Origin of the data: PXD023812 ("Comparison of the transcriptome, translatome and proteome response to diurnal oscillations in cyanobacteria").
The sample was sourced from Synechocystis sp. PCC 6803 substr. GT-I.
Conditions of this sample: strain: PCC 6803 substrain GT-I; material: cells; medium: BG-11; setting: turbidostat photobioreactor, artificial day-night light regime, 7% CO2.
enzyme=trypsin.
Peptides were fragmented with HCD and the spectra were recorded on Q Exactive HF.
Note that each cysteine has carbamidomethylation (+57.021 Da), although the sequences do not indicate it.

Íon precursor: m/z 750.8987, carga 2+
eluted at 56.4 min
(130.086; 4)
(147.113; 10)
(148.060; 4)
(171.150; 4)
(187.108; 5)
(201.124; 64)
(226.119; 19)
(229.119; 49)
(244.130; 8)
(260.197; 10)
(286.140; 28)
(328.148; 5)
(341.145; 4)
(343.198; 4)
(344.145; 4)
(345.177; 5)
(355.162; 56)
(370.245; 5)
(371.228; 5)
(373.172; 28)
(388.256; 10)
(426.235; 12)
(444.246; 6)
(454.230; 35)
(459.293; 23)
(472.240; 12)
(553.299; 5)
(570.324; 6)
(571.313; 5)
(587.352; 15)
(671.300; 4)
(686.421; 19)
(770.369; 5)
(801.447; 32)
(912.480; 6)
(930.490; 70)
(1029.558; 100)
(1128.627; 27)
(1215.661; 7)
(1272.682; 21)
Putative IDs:
* DLGSVVEDVQAQIK, near certain
Mods: none
Formula: C64H109N17O24
Calculated monoisotopic mass: 1499.7831 Da
Mass error: -0.2 ppm
Share of listed intensity explained: 95%
Bonds covered: 12 of 13
Organism: Synechocystis sp.
Fragment ions:
y1-NH3 130.086
y1 147.113
SV internal 187.108
a2 201.124
GSV-H2O internal 226.119
b2 229.119
GSV internal 244.130
y2 260.197
b3 286.140
GSVV internal 343.198
VED internal 344.145
a4 345.177
b4-H2O 355.162
y3-H2O 370.245
y3-NH3 371.228
b4 373.172
y3 388.256
a5 444.246
b5-H2O 454.230
y4 459.293
b5 472.240
b6-H2O 553.299
y5-NH3 570.324
b6 571.313
y5 587.352
y6 686.421
y7 801.447
y8-H2O 912.480
y8 930.490
y9 1029.558
y10 1128.627
y11 1215.661
y12 1272.682